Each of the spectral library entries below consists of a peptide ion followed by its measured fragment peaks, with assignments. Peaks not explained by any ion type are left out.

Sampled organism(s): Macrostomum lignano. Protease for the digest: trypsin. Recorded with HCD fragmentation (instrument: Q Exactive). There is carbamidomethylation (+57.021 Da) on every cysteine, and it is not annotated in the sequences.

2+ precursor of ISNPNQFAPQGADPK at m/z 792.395
```
    (101.071 5) imm. Q
    (120.081 4) imm. F
    (129.102 18) y1-H2O
    (147.113 10) y1
    (173.129 4) a2
    (183.113 5) b2-H2O
    (184.108 5) internal NP-CO
    (201.124 6) b2
    (212.103 29) internal NP
    (226.119 9) internal PQ
    (226.155 13) y2-H2O
    (243.109 6) internal NQ
    (244.166 100) y2
    (297.156 9) b3-H2O
    (315.166 5) b3
    (340.162 28) internal PNQ
    (354.178 5) internal APQG
    (359.193 6) y3
    (469.204 82) internal PQGAD
    (487.253 8) y5
    (558.267 13) internal PNQFA
    (635.315 11) y12^2+
    (694.353 5) y7-H2O
    (712.363 56) y7
    (783.400 29) y8
    (930.470 22) y9
    (1041.503 5) y10-NH3
    (1058.527 7) y10
    (1172.569 5) y11
    (1269.623 10) y12
```
Certainty: 0.99

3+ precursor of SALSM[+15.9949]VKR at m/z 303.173
```
    (112.087 4) imm. R-NH3
    (131.082 100) a2
    (157.134 33) internal AL-CO
    (158.092 5) y1-NH3
    (159.076 19) b2
    (173.129 11) internal LS-CO
    (175.119 52) y1
    (185.129 7) internal AL
    (201.124 7) internal LS
    (235.075 5) internal SM[+15.9949]
    (243.163 14) y4-CH4SO^2+
    (275.162 10) y4^2+
    (286.187 7) y2-NH3
    (286.679 41) y5-CH4SO^2+
    (318.678 43) y5^2+
    (343.221 13) y6-CH4SO^2+
    (375.221 13) y6^2+
    (402.282 28) y3
    (485.320 23) y4-CH4SO
    (549.318 9) y4
    (572.352 51) y5-CH4SO
    (636.350 27) y5
```
Certainty: 0.99

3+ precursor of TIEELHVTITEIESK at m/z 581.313
```
    (102.055 6) imm. E
    (110.072 15) imm. H
    (129.102 16) y1-H2O
    (147.113 9) y1
    (187.144 100) a2
    (197.129 5) b2-H2O
    (215.139 21) b2
    (234.145 17) y2
    (509.236 10) internal EELH
    (578.815 7) y10^2+
    (706.363 6) y6
    (755.394 7) y13-H2O^2+
    (764.400 8) y13^2+
    (920.496 14) y8
    (1019.563 8) y9
```
Certainty: 0.99